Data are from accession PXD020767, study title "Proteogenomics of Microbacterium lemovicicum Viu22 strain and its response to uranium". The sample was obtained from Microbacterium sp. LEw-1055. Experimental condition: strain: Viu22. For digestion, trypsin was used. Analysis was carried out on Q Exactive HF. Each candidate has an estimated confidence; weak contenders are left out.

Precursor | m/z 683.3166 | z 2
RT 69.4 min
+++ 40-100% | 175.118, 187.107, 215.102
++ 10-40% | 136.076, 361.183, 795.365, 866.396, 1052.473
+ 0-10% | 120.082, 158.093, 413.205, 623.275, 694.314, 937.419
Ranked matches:
1. DVVDAATAFDADR (prob. 99%)
Modifications: none
Error: -1.6 ppm
Bonds covered: 8 of 12
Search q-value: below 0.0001
Residues whose order the peaks leave open: D1-V2, D4-A5, F9-D10, A11-D12
Interpreted peaks:
mz,ion
120.082,imm(F)
158.093,y1-17
175.118,y1
187.107,a2
215.102,b2
361.183,y3
623.275,y5
694.314,y6
795.365,y7
866.396,y8
1052.473,y10